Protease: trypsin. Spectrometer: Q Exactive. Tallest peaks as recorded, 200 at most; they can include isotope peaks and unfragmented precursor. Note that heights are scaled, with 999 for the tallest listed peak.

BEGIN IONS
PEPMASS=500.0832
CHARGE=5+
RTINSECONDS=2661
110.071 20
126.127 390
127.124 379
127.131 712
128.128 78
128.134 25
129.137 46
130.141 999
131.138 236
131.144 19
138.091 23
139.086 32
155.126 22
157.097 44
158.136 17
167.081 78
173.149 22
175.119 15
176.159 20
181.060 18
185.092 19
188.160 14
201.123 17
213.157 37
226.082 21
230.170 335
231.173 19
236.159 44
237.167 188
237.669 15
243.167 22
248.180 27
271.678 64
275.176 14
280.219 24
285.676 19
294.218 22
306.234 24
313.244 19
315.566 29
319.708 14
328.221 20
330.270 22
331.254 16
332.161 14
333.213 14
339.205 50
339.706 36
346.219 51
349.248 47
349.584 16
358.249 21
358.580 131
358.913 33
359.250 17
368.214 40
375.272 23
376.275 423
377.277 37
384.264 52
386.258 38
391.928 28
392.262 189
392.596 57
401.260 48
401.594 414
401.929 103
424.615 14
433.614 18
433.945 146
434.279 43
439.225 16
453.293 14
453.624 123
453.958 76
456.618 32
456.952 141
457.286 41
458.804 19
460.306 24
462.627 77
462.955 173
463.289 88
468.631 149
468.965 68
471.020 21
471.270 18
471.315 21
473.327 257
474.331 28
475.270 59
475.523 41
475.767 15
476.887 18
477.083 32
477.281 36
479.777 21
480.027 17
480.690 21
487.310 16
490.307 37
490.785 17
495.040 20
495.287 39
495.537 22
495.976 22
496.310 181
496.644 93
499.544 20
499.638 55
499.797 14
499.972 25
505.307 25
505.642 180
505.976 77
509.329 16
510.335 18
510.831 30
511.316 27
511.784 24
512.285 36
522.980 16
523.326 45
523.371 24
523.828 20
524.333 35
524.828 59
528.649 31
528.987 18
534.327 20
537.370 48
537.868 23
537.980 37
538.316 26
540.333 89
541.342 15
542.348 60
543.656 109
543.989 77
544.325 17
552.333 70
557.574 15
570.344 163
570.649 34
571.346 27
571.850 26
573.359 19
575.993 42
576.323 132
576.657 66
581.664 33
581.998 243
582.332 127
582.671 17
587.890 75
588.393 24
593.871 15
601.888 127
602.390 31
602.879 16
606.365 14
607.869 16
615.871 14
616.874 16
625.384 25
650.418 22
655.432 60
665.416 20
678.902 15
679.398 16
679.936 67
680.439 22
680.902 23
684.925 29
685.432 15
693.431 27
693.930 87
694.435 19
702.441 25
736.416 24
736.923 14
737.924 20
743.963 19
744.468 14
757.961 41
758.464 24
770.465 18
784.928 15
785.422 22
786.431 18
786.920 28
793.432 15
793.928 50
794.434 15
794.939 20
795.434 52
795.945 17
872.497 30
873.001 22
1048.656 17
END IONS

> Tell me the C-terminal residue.
Lysine (K)

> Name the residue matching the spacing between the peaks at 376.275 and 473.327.
A gap of 97.052 fits proline (P), residue mass 97.053.

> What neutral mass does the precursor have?
The neutral mass is 2495.380 Da, from (m/z − 1.00728) × 5.

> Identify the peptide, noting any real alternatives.
[TMT6plex]-K[TMT6plex]K[TMT6plex]EEPSQNDIS[Phospho]PK[TMT6plex]
Confidence: 99%

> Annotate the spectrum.
reporter 130.141 | reporter 127.131 | y1 376.275 | b4 3+ 401.594 | reporter 126.127 | reporter 127.124 | cleaved tag 230.170 | y2 473.327 | b9 3+ 581.998 | reporter 131.138 | y2 2+ 237.167 | b7 3+ 505.642 | b6 3+ 462.955 | b5 3+ 433.945 | b3 3+ 358.580 | b4 2+ 601.888 | b9 3+ isotope 582.332 | b8 3+ 543.656 | b4 3+ isotope 401.929 | b6 3+ isotope 463.289 | b6 2+ 693.930 | internal PS-H2O 167.081 | reporter 128.128 | b8 3+ isotope 543.989 | b7 3+ isotope 505.976 | y3-H3PO4 2+ 271.678 | y3-H3PO4 542.348 | y4-H3PO4 655.432 | b3 2+ 537.370 | reporter 129.137 | internal PS-CO 157.097 | b5 3+ isotope 434.279 | b7 2+ 757.961 | y1 isotope 377.277 | b3 3+ isotope 358.913 | b4 2+ isotope 602.390 | b9 2+ 872.497 | b2 3+ 315.566 | b6-H2O 2+ 684.925 | y2 isotope 474.331 | reporter 128.134 | b7 2+ isotope 758.464 | b3 2+ isotope 537.868 | b1 2+ 294.218 | b5 2+ 650.418 | b9 2+ isotope 873.001 | y4-H3PO4 2+ 328.221 | internal PS 185.092 | reporter 131.144 | cleaved tag isotope 231.173 | b6 2+ isotope 694.435 | y5-H3PO4 770.465 | b9 3+ 2nd isotope 582.671 | b3 3+ 2nd isotope 359.250 | b8 3+ 2nd isotope 544.325 | internal K[TMT6plex]E 487.310 | b6-H2O 2+ isotope 685.432 | y2 2+ isotope 237.669

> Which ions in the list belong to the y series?
y1 and y2.

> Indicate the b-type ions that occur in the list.
b1, b2, b3, b4, b5, b6, b7, b8 and b9.

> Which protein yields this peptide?
Nucleolar RNA helicase 2 (DDX21, Q9NR30), residues 79 to 91.